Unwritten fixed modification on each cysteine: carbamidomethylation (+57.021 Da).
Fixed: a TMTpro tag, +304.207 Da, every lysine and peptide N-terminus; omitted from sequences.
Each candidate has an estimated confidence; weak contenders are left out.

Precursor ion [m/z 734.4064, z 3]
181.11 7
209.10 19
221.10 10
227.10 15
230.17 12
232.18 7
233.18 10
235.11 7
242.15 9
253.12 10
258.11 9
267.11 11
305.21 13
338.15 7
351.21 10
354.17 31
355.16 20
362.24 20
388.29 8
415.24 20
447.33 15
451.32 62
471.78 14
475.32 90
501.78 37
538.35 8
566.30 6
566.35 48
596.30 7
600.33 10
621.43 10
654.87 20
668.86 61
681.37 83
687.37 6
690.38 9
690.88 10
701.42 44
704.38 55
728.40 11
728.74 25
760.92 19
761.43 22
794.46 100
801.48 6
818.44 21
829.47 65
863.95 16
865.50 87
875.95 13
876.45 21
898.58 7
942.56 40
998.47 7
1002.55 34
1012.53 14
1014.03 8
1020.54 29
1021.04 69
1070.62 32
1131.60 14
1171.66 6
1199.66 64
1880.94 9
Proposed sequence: GLPEQLQEHAIDDK
Probability correct: 99%
Precursor mass error: -0.5 ppm; Matched intensity: 78%; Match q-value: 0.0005; Source protein: Scaffold attachment factor B1 (Safb, D3YXK2); Position in protein: 173-186; Observed mass: 2200.197 Da
Peaks accounted for:
181.11 7 int(HA-CO)
209.10 19 int(HA)
221.10 10 ?
227.10 15 int(PE)
230.17 12 ?
232.18 7 ?
233.18 10 ?
235.11 7 ?
242.15 9 int(QL)
253.12 10 ?
258.11 9 int(EQ)
267.11 11 int(EH)
305.21 13 intact tag
338.15 7 int(EHA)
351.21 10 ?
354.17 31 ?
355.16 20 int(PEQ)
362.24 20 b1
388.29 8 ?
415.24 20 ?
447.33 15 a2
451.32 62 y1
471.78 14 ?
475.32 90 b2
501.78 37 y6 2+
538.35 8 ?
566.30 6 y7 2+
566.35 48 y2
596.30 7 int(PEQLQ)
600.33 10 ?
621.43 10 ?
654.87 20 ?
668.86 61 b9 2+
681.37 83 y3
687.37 6 ?
690.38 9 ?
690.88 10 ?
701.42 44 b4
704.38 55 b10 2+
728.40 11 precursor-H2O 3+
728.74 25 precursor-NH3 3+
760.92 19 b11 2+
761.43 22 b11 2+ isotope
794.46 100 y4
801.48 6 a5
818.44 21 b12 2+
829.47 65 b5
863.95 16 y12 2+
865.50 87 y5
875.95 13 b13 2+
876.45 21 b13 2+ isotope
898.58 7 ?
942.56 40 b6
998.47 7 ?
1002.55 34 y6
1012.53 14 ?
1014.03 8 ?
1020.54 29 ?
1021.04 69 ?
1070.62 32 b7
1131.60 14 y7
1171.66 6 a8
1199.66 64 b8
1880.94 9 ?

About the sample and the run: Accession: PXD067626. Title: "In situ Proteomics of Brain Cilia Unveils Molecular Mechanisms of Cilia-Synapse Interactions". Taxon: Mus musculus. Digestion: trypsin. Method used for fragmentation: HCD.